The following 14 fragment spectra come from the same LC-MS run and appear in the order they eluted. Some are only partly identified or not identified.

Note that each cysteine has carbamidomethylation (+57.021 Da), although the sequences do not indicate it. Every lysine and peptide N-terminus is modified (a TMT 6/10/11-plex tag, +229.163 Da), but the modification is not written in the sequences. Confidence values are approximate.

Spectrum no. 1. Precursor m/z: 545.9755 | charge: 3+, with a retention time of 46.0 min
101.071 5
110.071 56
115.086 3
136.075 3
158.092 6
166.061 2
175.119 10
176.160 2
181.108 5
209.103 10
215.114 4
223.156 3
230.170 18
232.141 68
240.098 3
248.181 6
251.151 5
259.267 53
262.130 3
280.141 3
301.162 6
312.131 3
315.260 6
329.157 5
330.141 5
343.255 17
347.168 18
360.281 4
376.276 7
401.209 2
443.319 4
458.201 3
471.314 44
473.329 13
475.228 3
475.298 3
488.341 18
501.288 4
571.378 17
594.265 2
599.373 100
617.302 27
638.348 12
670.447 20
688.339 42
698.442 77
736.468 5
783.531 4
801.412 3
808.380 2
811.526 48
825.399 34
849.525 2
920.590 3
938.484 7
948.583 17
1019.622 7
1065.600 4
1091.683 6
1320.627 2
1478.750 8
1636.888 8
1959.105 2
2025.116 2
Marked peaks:
Q immonium: 101.071
H immonium: 110.071
y1-NH3: 158.092
y1: 175.119
HA-CO internal: 181.108
HA internal: 209.103
y2-NH3: 215.114
IH-CO internal: 223.156
tag ion: 230.170
y2: 232.141
IH internal: 251.151
HAA internal: 280.141
a1: 315.260
y3-H2O: 329.157
y3-NH3: 330.141
b1: 343.255
y3: 347.168
a2: 443.319
y4-NH3: 458.201
b2: 471.314
y4: 475.228
a3: 571.378
b3: 599.373
y6: 617.302
a4: 670.447
y7: 688.339
b4: 698.442
a5: 783.531
b5: 811.526
y8: 825.399
a6: 920.590
y9: 938.484
b6: 948.583
b7: 1019.622
Candidates: {"IQQVIHAAAQN[Deamidated]GR": "99%"}
Mods: deamidation on N11
Precursor error: -0.5 ppm

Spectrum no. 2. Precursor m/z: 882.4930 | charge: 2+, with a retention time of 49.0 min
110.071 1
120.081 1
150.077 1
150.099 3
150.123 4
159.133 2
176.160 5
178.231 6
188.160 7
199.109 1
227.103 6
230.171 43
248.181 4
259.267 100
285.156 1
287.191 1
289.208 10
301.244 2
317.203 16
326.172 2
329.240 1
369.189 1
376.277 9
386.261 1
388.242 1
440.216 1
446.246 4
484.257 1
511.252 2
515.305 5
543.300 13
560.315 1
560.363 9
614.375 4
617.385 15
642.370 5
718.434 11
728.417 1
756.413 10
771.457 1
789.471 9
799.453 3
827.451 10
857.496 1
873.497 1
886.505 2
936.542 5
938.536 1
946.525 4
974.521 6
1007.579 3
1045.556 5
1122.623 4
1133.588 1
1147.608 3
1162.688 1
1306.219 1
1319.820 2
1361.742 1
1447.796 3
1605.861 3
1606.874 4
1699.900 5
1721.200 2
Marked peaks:
F immonium: 120.081
tag ion: 230.171
VNA internal: 285.156
a1: 289.208
b1: 317.203
PEV internal: 326.172
y1: 376.277
a2: 386.261
PEVN internal: 440.216
PEVNA internal: 511.252
a3: 515.305
b3: 543.300
y3: 560.363
a4: 614.375
y4: 617.385
b4: 642.370
y5: 718.434
a5: 728.417
b5: 756.413
y6-H2O: 771.457
y6: 789.471
a6: 799.453
b6: 827.451
y7: 936.542
a7: 946.525
b7: 974.521
y8: 1007.579
b8: 1045.556
Candidates: {"SPEVNAFATGPSK isolated at M+1": "99%"}
Mods: only the fixed ones

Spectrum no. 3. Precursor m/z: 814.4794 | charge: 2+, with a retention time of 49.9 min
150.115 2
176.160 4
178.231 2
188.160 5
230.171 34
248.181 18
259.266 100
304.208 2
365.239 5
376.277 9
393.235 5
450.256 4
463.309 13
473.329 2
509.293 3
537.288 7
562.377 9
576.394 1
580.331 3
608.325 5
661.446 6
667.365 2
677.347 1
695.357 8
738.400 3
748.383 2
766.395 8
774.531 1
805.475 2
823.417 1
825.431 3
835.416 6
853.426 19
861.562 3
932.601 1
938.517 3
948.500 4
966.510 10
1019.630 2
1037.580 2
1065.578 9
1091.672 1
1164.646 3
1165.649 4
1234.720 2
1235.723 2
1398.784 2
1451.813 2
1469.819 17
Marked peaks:
tag ion: 230.171
a1: 365.239
y1: 376.277
b1: 393.235
b2: 450.256
y2: 463.309
a3: 509.293
b3: 537.288
y3: 562.377
a4: 580.331
b4: 608.325
y4: 661.446
a5: 667.365
b5-H2O: 677.347
b5: 695.357
a6: 738.400
b6-H2O: 748.383
b6: 766.395
y5: 774.531
a7: 825.431
b7-H2O: 835.416
b7: 853.426
y6: 861.562
y7: 932.601
a8: 938.517
b8-H2O: 948.500
b8: 966.510
y8: 1019.630
a9: 1037.580
b9: 1065.578
b10: 1164.646
b10 isotope: 1165.649
y11: 1234.720
y11 isotope: 1235.723
Candidates: {"YGSASASIVVSK isolated at M+1": "99%"}
Mods: only the fixed ones

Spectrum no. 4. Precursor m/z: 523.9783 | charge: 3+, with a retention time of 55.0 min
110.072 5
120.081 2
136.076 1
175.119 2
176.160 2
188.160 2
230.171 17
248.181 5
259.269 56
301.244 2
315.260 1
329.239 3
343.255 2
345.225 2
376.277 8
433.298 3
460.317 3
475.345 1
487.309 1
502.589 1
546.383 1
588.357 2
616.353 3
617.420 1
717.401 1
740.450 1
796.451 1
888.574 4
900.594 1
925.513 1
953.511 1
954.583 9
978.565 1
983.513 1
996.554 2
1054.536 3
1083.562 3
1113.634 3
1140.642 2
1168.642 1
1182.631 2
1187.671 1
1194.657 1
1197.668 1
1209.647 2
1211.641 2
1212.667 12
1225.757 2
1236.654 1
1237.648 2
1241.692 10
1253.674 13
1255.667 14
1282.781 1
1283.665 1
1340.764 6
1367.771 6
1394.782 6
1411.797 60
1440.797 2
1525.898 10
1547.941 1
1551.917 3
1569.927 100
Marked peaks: none made
Candidates: no reliable match

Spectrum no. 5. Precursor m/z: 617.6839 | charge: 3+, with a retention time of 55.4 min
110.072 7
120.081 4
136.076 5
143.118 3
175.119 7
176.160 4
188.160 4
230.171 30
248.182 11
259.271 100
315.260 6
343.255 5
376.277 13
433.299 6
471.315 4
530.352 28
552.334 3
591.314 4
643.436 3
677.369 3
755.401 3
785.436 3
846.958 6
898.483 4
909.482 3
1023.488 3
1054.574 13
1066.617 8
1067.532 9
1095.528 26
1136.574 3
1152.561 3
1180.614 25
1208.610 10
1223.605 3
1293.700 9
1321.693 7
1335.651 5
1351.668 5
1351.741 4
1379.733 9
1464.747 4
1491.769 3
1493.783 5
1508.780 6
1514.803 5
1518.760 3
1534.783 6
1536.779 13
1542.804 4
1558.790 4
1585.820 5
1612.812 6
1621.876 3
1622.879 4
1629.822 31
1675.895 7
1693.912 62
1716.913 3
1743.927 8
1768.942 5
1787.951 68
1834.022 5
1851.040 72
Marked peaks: none made
Candidates: unknown

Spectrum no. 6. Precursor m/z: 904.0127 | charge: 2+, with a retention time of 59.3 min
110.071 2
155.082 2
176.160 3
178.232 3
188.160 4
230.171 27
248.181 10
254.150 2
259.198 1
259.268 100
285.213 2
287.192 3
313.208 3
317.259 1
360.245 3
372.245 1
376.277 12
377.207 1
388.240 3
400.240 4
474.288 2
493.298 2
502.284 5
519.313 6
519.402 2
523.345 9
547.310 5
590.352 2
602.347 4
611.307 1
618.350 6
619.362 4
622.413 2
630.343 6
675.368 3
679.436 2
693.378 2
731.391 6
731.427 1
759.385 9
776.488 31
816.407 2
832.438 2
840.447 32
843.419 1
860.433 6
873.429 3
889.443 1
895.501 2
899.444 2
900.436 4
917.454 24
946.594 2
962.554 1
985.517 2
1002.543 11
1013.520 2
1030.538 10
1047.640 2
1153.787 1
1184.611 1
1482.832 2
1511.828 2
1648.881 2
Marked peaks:
tag ion: 230.171
PGV internal: 254.150
a1: 259.198
b1: 287.192
a2: 360.245
y1: 376.277
b2: 388.240
a3: 474.288
b3: 502.284
y2: 523.345
a4: 602.347
y3: 622.413
b4: 630.343
y4: 679.436
a5: 731.391
b5: 759.385
y5: 776.488
a6: 832.438
b6: 860.433
b7-H2O: 899.444
b7-NH3: 900.436
b7: 917.454
y7: 946.594
a8: 1002.543
b8-NH3: 1013.520
b8: 1030.538
y8: 1047.640
b10: 1184.611
Candidates: {"GTNQETGIPGVFK isolated at M+1": "99%"}
Mods: only the fixed ones

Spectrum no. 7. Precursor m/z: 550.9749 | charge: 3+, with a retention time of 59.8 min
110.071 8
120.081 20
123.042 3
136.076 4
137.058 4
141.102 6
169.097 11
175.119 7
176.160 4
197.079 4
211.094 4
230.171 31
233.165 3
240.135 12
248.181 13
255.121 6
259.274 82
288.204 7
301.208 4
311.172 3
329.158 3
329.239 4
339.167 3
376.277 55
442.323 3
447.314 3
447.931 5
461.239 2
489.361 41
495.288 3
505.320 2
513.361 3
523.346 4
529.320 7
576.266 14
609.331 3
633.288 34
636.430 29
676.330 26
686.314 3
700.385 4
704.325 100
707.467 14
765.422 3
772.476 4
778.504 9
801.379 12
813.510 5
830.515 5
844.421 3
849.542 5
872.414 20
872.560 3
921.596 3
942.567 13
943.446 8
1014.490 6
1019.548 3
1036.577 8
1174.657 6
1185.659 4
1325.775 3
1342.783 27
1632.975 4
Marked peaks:
F immonium: 120.081
AP-CO internal: 141.102
AP internal: 169.097
tag ion: 230.171
APA internal: 240.135
b1: 301.208
APAA internal: 311.172
y1: 376.277
b2: 461.239
y2: 489.361
y9-NH3^2+: 529.320
b3: 576.266
b4: 633.288
y3: 636.430
a5: 676.330
b5-H2O: 686.314
b5: 704.325
y4: 707.467
y5: 778.504
b6: 801.379
a7: 844.421
y6: 849.542
b7: 872.414
b8: 943.446
b9: 1014.490
Candidates: {"ACDGAPAAAFLK isolated at M+1": "99%"}
Mods: only the fixed ones

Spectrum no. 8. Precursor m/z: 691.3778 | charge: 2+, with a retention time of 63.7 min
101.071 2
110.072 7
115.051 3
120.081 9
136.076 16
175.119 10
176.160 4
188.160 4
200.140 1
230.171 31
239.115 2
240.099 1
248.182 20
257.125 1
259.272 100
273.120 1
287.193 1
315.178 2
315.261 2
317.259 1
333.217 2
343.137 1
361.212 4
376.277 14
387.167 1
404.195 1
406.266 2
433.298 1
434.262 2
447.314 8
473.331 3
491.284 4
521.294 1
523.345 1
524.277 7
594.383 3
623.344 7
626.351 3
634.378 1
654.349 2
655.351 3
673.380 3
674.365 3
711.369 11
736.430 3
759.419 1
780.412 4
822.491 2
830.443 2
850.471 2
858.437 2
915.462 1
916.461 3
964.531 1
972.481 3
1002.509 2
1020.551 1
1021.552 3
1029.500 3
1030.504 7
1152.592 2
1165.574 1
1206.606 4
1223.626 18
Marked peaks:
Q immonium: 101.071
Y immonium: 136.076
y1: 175.119
tag ion: 230.171
y2-NH3: 273.120
a1: 333.217
b1: 361.212
b2: 524.277
b3: 623.344
b4: 736.430
b5: 850.471
y8: 1020.551
y8 isotope: 1021.552
Candidates: {"MYVLNQLDR isolated at M+1": "75%"}

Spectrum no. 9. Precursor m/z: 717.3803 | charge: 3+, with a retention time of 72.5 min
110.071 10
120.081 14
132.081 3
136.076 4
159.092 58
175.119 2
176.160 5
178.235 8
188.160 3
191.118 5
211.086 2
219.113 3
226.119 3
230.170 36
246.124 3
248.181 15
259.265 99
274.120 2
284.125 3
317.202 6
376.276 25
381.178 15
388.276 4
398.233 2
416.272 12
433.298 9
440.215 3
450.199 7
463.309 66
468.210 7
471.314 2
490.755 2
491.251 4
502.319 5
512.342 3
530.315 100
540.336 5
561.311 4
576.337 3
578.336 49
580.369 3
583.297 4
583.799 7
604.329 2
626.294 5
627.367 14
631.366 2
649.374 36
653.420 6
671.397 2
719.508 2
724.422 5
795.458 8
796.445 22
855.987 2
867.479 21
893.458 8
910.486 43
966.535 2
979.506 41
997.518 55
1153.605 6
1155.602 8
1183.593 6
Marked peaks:
F immonium: 120.081
W immonium: 159.092
AF-CO internal: 191.118
AF internal: 219.113
tag ion: 230.170
SW-CO internal: 246.124
SW internal: 274.120
PAD internal: 284.125
b1: 317.202
y1: 376.276
PPAD internal: 381.178
a2: 388.276
b2: 416.272
y2: 463.309
PPADS internal: 468.210
a3: 502.319
b3: 530.315
y3-NH3: 561.311
y3: 578.336
b4: 627.367
y4-H2O: 631.366
y4: 649.374
b5: 724.422
b6: 795.458
y5: 796.445
y6: 867.479
b7-NH3: 893.458
b7: 910.486
b8-H2O: 979.506
b8: 997.518
a9: 1155.602
b9: 1183.593
Candidates: {"SVNPPADSWVAFAN[Deamidated]SK isolated at M+1": "90%"}
Mods: deamidation on N14

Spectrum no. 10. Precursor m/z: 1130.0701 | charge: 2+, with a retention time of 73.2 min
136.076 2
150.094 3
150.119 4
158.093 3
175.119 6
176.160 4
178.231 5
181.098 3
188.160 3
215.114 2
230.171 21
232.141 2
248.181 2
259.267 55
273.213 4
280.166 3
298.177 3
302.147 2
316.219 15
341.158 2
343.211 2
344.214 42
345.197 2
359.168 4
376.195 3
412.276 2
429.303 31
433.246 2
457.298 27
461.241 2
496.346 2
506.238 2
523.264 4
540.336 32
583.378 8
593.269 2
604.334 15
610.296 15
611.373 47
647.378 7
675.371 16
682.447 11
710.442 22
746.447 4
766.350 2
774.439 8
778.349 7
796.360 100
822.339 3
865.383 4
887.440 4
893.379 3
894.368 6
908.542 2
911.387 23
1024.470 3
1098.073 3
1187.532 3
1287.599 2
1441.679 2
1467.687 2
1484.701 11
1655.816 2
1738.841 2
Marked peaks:
Y immonium: 136.076
y1-NH3: 158.093
y1: 175.119
y2-NH3: 215.114
tag ion: 230.171
y2: 232.141
VPT-H2O internal: 280.166
VPT internal: 298.177
y3-NH3: 302.147
a1: 316.219
b1: 344.214
y4-NH3: 359.168
y4: 376.195
a2: 429.303
b2: 457.298
PTVY internal: 461.241
y5-NH3: 506.238
y5: 523.264
b3-CH4SO: 540.336
y6-NH3: 593.269
b3: 604.334
y6: 610.296
b4-CH4SO: 611.373
a4: 647.378
b4: 675.371
b5-CH4SO: 710.442
a5: 746.447
b5: 774.439
y8-H2O: 778.349
y8: 796.360
y9-H2O: 893.379
y9-NH3: 894.368
b7-CH4SO: 908.542
y9: 911.387
y10: 1024.470
y11: 1187.532
y14-NH3: 1467.687
y14: 1484.701
Candidates: {"NIM[Oxidation]AVPTVYLN[Deamidated]GESFGSGR isolated at M+1": "90%"}
Mods: oxidation on M3 and deamidation on N11

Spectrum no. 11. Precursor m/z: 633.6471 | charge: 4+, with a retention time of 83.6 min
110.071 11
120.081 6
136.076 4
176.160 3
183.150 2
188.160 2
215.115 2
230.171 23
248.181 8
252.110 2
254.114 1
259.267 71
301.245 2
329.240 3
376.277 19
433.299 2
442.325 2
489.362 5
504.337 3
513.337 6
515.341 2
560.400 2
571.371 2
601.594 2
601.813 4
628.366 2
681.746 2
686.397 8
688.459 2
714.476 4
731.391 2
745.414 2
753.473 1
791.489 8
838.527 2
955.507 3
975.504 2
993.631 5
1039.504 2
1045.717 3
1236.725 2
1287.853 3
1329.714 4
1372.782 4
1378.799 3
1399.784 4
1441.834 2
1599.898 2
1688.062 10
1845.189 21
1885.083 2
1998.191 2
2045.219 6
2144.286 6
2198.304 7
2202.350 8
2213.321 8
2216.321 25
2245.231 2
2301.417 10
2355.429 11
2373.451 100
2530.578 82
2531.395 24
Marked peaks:
tag ion: 230.171
a1: 301.245
b1: 329.240
y1: 376.277
b2: 442.325
y2: 489.362
y3: 560.400
b3: 571.371
b4: 686.397
y4: 688.459
y5: 1045.717
y7: 1287.853
b8: 1372.782
y10: 1845.189
y13: 2202.350
precursor: 2530.578
Candidates: {"VIEDAKEEIKQAIK isolated at M+1": "90%"}
Mods: only the fixed ones

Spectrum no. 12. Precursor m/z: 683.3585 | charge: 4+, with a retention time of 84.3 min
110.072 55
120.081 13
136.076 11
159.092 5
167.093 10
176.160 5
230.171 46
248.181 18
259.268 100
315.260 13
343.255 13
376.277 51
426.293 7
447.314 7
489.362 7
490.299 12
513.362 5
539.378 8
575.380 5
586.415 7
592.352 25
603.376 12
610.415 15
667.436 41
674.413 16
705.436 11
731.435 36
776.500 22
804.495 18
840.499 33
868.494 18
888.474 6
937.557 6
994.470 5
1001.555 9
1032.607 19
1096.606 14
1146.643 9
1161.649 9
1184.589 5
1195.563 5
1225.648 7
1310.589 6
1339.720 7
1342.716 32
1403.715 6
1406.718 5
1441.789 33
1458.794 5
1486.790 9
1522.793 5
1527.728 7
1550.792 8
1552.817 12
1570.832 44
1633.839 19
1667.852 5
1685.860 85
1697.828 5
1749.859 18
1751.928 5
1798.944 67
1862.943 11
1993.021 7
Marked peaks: none made
Candidates: no peptide assigned

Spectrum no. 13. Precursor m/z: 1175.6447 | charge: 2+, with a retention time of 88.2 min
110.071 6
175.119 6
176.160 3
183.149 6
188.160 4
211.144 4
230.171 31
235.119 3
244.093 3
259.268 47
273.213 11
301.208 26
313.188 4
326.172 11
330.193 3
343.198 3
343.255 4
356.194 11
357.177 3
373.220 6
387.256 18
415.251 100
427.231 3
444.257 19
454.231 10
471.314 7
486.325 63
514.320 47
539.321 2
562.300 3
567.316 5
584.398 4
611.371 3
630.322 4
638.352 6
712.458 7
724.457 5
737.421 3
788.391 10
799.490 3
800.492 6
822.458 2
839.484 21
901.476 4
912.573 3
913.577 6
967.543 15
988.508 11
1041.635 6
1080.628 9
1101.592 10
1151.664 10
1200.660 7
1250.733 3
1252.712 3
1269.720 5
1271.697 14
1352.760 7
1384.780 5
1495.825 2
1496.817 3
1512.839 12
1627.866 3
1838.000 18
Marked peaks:
H immonium: 110.071
tag ion: 230.171
b1: 343.255
b2: 471.314
y5-H2O: 562.300
b3: 584.398
b4: 712.458
b5: 799.490
b5 isotope: 800.492
b6: 912.573
b6 isotope: 913.577
Candidates: {"LQLQSLQNNM[Oxidation]ILQHPLDV isolated at M+1": "45%", "LQLQSLQNN[Deamidated]M[Oxidation]ILQHPLDV": "5%"}
Deamidation and a 13C precursor both add about 1 Da.

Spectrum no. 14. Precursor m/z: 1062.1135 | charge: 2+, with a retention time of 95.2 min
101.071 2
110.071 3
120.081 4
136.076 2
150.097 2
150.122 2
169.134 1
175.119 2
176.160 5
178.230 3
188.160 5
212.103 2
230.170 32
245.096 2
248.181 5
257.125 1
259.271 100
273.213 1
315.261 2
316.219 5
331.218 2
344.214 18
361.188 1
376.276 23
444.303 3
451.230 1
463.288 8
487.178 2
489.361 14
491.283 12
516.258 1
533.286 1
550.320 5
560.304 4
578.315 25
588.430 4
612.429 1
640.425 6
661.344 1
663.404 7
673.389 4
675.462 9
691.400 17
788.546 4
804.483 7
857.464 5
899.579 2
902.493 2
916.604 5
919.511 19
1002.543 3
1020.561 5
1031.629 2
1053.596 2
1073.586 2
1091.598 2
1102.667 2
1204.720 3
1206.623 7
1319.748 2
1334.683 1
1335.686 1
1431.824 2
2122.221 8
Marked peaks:
Q immonium: 101.071
F immonium: 120.081
tag ion: 230.170
a1: 316.219
b1: 344.214
y1: 376.276
a2: 463.288
y2: 489.361
b2: 491.283
a3: 550.320
b3-H2O: 560.304
b3: 578.315
y3: 588.430
a4: 663.404
b4-H2O: 673.389
y4: 675.462
b4: 691.400
y5: 788.546
b5: 804.483
y6-NH3: 899.579
b6-NH3: 902.493
y6: 916.604
b6: 919.511
b7-H2O: 1002.543
b7: 1020.561
y7: 1031.629
b8-H2O: 1073.586
b8: 1091.598
y8: 1102.667
b9: 1206.623
b10: 1334.683
b10 isotope: 1335.686
y11: 1431.824
precursor: 2122.221
Candidates: {"NFSILDTADQLSVIK isolated at M+1": "99%"}
Mods: only the fixed ones

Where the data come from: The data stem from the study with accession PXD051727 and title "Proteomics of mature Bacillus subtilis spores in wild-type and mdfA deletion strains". This sample is of Bacillus subtilis PY79 origin. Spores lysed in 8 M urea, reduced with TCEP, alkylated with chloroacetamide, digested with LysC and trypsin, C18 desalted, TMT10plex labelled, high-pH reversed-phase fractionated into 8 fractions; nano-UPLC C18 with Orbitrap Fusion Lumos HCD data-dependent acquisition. Sample details: strain: PY79; material: mature spores; extract: high pH reversed-phase peptide fraction; fraction: 5. The protease used was trypsin.